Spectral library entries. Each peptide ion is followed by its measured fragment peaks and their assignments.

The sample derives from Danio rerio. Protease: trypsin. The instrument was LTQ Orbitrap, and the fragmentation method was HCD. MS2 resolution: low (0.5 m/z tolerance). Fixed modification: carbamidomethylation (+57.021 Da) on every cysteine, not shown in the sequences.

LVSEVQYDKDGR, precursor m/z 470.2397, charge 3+
129.17 15
136.23 10 imm Y
169.13 9
185.16 80 a(2)
186.19 20
189.12 18
201.13 11
213.20 20 b(2)
217.14 60
228.15 15
232.22 56 y(2)
233.07 9
316.21 11
333.20 10
347.09 10 y(3)
377.21 9 y(6)²⁺
392.53 9
397.33 12
432.49 26 y(7)-H2O²⁺ or y(11)³⁺
452.72 23
475.27 20 y(4)
490.85 49 y(8)²⁺
546.35 15 y(9)-H2O²⁺
555.54 7 y(9)²⁺
556.32 12
590.31 23 y(5)
591.27 16
599.19 100 y(10)²⁺
600.12 12
609.53 7
648.68 20 y(11)²⁺
650.00 7
672.39 6
694.33 7
741.46 5
743.40 5
753.29 53 y(6)
754.39 19 y(6)+i
755.31 9
777.39 5
828.50 6
864.47 14
865.46 13
881.45 37 y(7)
882.40 22 y(7)+i
883.43 5
920.24 6
965.65 7
966.42 9
980.55 14 y(8)
981.43 19
982.72 5
1035.39 2
1046.41 1
1051.03 1
1064.38 1
1068.53 1
1109.56 2 y(9)
1110.55 2
1123.46 1
1149.85 2
1181.50 2
1197.66 1
Probability: 99%

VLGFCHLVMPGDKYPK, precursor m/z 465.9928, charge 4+
120.20 12 imm F
129.23 19
136.13 9 imm Y
147.10 20 y(1)
177.17 25
185.26 89 a(2)
213.23 19 b(2)
226.20 11 y(2)-H2O
244.14 32 y(2)
245.22 10
262.19 12
270.20 12 b(3)
343.60 24
344.30 21
350.45 11
385.32 14
393.80 16
398.17 16
400.11 18
402.88 92 y(7)²⁺
403.78 18
407.24 16 y(3)
482.31 16 y(12)³⁺
543.29 26
550.42 30 y(14)³⁺
551.23 13
561.29 38
562.28 13
588.33 16 y(15)³⁺
615.24 37
616.21 16
643.57 12
650.42 9 y(5)
656.39 11
686.39 14
707.40 20 y(6)
714.28 57 b(6)
715.28 32 b(6)+i
716.28 15
723.16 19 y(12)²⁺
728.43 13
804.38 100 y(7)
805.34 53 y(7)+i
825.24 15 y(14)²⁺
827.37 16 b(7)
845.43 19
846.44 18
935.44 16 y(8)
936.51 12 y(8)+i
937.42 5
958.58 5
959.46 3
999.60 3
1011.60 1
1024.56 1
1034.69 7 y(9)
1035.46 4
1036.55 2
1044.79 1
1114.56 1
1115.37 3
1147.33 1
1148.59 4
1149.65 1
1228.52 2
1242.58 1
1387.60 2
1406.68 1
Probability: 99%

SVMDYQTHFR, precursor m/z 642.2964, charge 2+
129.18 18
130.16 16
136.20 17 imm Y
159.10 100 a(2)
175.10 18 y(1)
187.07 35 b(2)
203.13 11
207.10 13
247.06 10
270.13 14
274.25 9
299.17 12
305.23 11 y(2)-NH3
306.99 16
322.27 16 y(2)
327.26 9
391.37 14
399.02 9
426.28 31 y(6)²⁺
459.17 25 y(3)
469.34 11
483.50 11
485.28 19
487.18 16
540.51 18
549.00 27
549.70 18
553.20 19
560.18 37 y(4)
567.42 22
616.03 18
624.33 31
633.19 32 p-H2O²⁺
688.35 33 y(5)
777.45 19
778.35 26
779.45 15
780.32 14
781.45 17
797.41 17
847.47 13
849.44 24
850.36 20
851.37 45 y(6)
852.26 30 y(6)+i
878.26 15
920.44 16
921.50 19
922.45 11
966.42 67 y(7)
967.41 24 y(7)+i
968.38 10
1013.25 7
1079.59 7 y(8)-H2O
1080.49 12
1082.50 13
1097.47 97 y(8)
1098.54 25 y(8)+i
1116.76 4
1139.53 5
1154.55 5
1169.61 7
1170.62 11
1198.09 4
1209.56 2
1242.80 1
1243.47 1
1244.80 1
1274.63 2
Probability: 99%

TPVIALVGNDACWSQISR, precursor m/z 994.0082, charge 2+
130.13 10
169.23 9
171.22 7 a(2)
183.15 8
197.11 14
199.19 13 b(2)
200.24 10
262.23 12 y(2)
280.14 6 b(3)-H2O
282.29 6
298.16 47 b(3)
299.24 7
310.27 16
369.23 5
375.40 6 y(3)
381.26 20
383.26 11 a(4)
393.33 10 b(4)-H2O
411.26 25 b(4)
464.16 9 b(5)-H2O
465.19 6
482.36 46 b(5)
483.27 10 b(5)+i
494.43 11
567.32 16 a(6)
577.25 10 b(6)-H2O
590.18 17 y(5)
593.45 9
595.30 23 b(6)
596.13 7 b(6)+i
649.49 5
652.25 6
666.41 7 a(7)
676.46 9 b(7)-H2O
694.51 8 b(7)
697.17 5
702.44 6
706.34 6
707.44 7
765.10 5
767.38 6
776.41 5 y(6)
804.74 6
806.05 6
821.26 6
846.49 6
853.63 7
877.38 6
936.43 10 y(7)
942.48 7
963.48 8 b(10)-NH3
984.96 9 p-H2O²⁺
1000.38 5
1007.51 22 y(8)
1008.42 11 y(8)+i
1038.50 6
1046.15 5
1087.40 9
1114.38 5
1122.64 8 y(9)
1123.51 10
1151.96 4
1169.91 5
1183.57 4 a(12)
1236.47 21 y(10)
1237.53 13 y(10)+i
1276.72 8
1289.30 6
1293.56 100 y(11)
1294.47 62 y(11)+i
1300.75 5
1376.66 8
1381.30 4
1392.66 48 y(12)
1393.70 33 y(12)+i
1394.59 4
1401.65 4
1442.63 10
1443.62 8
1444.69 4
1455.79 4
1488.56 4 y(13)-NH3
1505.62 29 y(13)
1506.76 21 y(13)+i
1555.86 3
1576.78 27 y(14)
1577.77 17 y(14)+i
1578.83 3
1601.75 1
1603.06 1
1660.61 1
1672.92 3 y(15)-NH3
1689.83 7 y(15)
1690.82 8 y(15)+i
1700.69 1
1725.75 1 b(16)
1730.84 2
1783.82 2
1789.68 1
1997.85 1
Probability: 99%

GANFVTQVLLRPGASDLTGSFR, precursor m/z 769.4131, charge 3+
129.18 3 b(2)
133.20 3
136.14 2
175.17 2
178.19 2
183.09 2
226.24 2
230.26 2
234.15 7
243.10 10 b(3)
262.03 5
297.32 2
329.24 2
361.35 3
362.19 6 a(4)
363.25 3
390.14 8 b(4)
391.07 2 b(4)+i
417.26 3
444.24 8
445.15 3
461.27 4
472.21 3 b(5)-NH3
489.29 2 b(5)
536.41 3
543.03 2
568.51 2
581.56 3
585.99 2
596.13 2
632.50 19 y(12)²⁺
633.39 5
641.58 3
666.04 3
680.73 3
689.03 15 y(13)²⁺ or y(19)³⁺
745.63 11 y(14)²⁺
763.76 5
795.15 17 y(15)²⁺ or y(7)
795.95 7
810.44 3
820.07 2
851.26 4
859.25 31 y(16)²⁺
860.06 8
892.53 3
901.16 8
909.75 100 y(17)²⁺
910.46 31
911.30 6
959.33 49 y(18)²⁺
960.14 23
1005.58 3
1023.68 3
1032.79 21 y(19)²⁺
1033.60 12
1090.06 6
1091.07 2
1107.51 11 y(11)
1108.48 8 y(11)+i
1109.41 3
1110.53 1
1124.66 2
1127.84 2
1228.48 1
1238.75 1
1251.68 1
1283.15 1
1312.67 1
1316.13 1
Probability: 99%